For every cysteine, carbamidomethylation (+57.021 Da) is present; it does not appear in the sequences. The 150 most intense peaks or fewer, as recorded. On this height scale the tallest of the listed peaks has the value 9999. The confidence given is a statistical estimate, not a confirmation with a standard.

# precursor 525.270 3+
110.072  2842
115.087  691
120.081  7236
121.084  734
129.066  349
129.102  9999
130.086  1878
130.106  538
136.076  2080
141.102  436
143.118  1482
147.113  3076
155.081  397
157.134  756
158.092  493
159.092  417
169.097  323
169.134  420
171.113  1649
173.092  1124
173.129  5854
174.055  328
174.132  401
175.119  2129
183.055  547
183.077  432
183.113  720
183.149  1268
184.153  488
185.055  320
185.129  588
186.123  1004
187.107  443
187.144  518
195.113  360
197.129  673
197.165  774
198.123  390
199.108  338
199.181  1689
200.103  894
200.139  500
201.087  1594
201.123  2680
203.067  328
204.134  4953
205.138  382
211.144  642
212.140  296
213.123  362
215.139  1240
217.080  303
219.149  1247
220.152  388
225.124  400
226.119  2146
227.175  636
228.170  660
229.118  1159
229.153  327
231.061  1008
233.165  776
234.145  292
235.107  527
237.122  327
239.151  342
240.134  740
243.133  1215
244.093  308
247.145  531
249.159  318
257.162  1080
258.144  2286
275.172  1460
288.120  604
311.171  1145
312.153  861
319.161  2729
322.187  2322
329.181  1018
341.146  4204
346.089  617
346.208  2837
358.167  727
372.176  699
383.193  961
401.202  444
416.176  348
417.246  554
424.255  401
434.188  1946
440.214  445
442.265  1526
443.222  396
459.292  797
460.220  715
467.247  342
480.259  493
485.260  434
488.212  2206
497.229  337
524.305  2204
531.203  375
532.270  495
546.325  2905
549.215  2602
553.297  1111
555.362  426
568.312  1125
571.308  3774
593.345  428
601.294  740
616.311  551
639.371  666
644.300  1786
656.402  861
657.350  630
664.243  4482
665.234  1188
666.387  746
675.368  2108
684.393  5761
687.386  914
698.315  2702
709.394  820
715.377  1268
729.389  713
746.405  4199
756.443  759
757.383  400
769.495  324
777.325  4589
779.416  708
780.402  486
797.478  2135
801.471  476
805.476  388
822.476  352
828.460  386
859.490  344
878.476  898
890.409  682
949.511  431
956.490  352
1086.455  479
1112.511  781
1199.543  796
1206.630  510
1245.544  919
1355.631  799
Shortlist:
1. KAELELLLDDDDGK (confidence 99%)
Share of listed intensity explained: 34%
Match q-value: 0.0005
Measured neutral mass: 1572.788 Da
Residues whose order the peaks leave open: K1-A2
Fragment ions:
* 129.10 = y1-H2O
* 130.09 = y1-NH3
* 130.11 = y1-H2O M+1
* 147.11 = y1
* 183.11 = b2-NH3
* 186.12 = y2-H2O
* 187.11 = y2-NH3
* 200.14 = b2
* 204.13 = y2
* 205.14 = y2 M+1
* 213.12 = b4-NH3 2+
* 311.17 = b3-H2O
* 312.15 = b3-NH3
* 319.16 = y3
* 329.18 = b3
* 346.09 = int. DDD
* 372.18 = int. ELE
* 416.18 = y4-H2O
* 424.26 = b4-H2O
* 434.19 = y4
* 442.27 = b4
* 485.26 = int. ELEL
* 531.20 = y5-H2O
* 549.22 = y5
* 553.30 = b5-H2O
* 571.31 = b5
* 656.40 = a6
* 664.24 = y6
* 666.39 = b6-H2O
* 684.39 = b6
* 777.33 = y7
* 797.48 = b7
* 890.41 = y8

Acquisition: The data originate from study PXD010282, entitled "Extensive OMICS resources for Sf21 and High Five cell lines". Species listed for the study: Spodoptera frugiperda and Trichoplusia ni. Conditions of this sample: strain: Sf21; material: cells; extract: tryptic peptides, high pH reversed-phase prefractionated; method: MaxQuant Andromeda peak list, HCD FTMS. Proteins were digested with trypsin. Peaks come from MaxQuant's processed lists, in which most multiply charged fragments are given as 1+.